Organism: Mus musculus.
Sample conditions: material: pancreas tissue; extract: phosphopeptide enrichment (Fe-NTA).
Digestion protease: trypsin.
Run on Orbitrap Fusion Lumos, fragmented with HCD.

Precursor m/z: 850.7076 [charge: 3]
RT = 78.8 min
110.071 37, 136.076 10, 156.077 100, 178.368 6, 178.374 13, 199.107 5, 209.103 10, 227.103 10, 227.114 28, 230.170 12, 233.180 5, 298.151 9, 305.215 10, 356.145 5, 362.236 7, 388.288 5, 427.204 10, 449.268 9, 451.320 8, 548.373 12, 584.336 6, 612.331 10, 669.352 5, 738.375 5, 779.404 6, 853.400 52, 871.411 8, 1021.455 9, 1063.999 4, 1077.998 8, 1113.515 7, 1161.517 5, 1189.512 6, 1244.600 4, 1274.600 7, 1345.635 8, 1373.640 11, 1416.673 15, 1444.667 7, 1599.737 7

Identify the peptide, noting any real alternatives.
  [+304.2071]-GSYGS[+79.9663]DPEEEEYRQQLAAH (0.99)

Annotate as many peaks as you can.
110.071 [immonium H] | 136.076 [immonium Y] | 156.077 [y1] | 199.107 [internal PE-CO] | 209.103 [y2-H2O] | 227.103 [internal PE] | 227.114 [y2] | 298.151 [y3] | 305.215 [whole tag] | 356.145 [internal PEE] | 362.236 [b1] | 449.268 [b2] | 584.336 [a3] | 612.331 [b3] | 669.352 [b4] | 738.375 [b5-H3PO4] | 853.400 [b6-H3PO4] | 1021.455 [b15-H3PO4 2+] | 1077.998 [b16-H3PO4 2+] | 1113.515 [b17-H3PO4 2+] | 1189.512 [b18-NH3 2+] | 1244.600 [y10] | 1373.640 [y11] | 1599.737 [y13]

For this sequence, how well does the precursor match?
theoretical_mz=850.7084; error=-0.9 ppm.

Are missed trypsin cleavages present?
After R13; 1 in total.

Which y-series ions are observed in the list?
y1, y2, y3, y10, y11 and y13.